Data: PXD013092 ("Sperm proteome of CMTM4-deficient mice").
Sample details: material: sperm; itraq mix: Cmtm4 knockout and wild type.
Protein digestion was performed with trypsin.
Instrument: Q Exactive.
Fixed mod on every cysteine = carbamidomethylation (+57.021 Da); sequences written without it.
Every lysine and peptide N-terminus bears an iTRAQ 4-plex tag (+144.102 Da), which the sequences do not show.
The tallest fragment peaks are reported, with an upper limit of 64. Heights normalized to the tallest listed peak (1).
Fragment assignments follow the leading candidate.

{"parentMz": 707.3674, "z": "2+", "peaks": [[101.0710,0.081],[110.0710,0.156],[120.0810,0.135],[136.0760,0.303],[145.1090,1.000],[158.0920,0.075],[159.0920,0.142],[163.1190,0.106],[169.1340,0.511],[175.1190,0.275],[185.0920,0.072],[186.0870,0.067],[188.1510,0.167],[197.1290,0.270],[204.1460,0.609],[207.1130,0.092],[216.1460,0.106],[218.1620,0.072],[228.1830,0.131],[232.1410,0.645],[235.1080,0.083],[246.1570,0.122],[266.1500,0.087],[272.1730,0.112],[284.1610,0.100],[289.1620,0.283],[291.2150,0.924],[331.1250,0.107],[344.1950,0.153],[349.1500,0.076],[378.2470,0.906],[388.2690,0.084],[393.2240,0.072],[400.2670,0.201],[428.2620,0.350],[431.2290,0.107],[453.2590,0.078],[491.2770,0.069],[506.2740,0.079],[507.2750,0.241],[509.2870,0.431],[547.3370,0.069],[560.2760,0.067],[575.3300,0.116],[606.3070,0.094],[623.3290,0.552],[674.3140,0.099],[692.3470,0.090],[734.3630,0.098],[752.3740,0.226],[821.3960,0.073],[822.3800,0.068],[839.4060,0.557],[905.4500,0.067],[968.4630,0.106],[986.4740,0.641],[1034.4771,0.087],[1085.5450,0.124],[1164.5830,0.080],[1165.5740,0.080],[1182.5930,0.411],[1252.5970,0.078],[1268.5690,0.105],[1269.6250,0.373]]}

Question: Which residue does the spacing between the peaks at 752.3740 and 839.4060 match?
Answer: A residue mass of 87.0320, that of serine (S), matches the observed gap of 87.0320.

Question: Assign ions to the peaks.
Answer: 291.2150: y1, 378.2470: y2, 509.2870: y3, 623.3290: y4, 752.3740: y5, 839.4060: y6, 986.4740: y7, 1085.5450: y8, 1182.5930: y9, 232.1410: b1, 428.2620: b3, 575.3300: b4, 905.4500: b7, 491.2770: y3-H2O, 606.3070: y4-NH3, 734.3630: y5-H2O, 821.3960: y6-H2O, 822.3800: y6-NH3, 968.4630: y7-H2O, 1164.5830: y9-H2O, 1165.5740: y9-NH3, 204.1460: a1, 400.2670: a3, 547.3370: a4, 169.1340: internal PV-CO, 197.1290: internal PV, 207.1130: internal FS-CO, 235.1080: internal FS, 331.1250: internal SEN, 344.1950: internal PVF, 431.2290: internal PVFS, 560.2760: internal PVFSE, 674.3140: internal PVFSEN, 120.0810: Imm-F, 145.1090: cleaved tag

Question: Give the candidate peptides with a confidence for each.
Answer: SPVFSENMSK (confidence 99%)

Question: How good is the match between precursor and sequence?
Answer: The m/z should be 707.3679 in theory, so the error is -0.8 ppm.

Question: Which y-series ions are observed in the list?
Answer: y1, y2, y3, y4, y5, y6, y7, y8 and y9.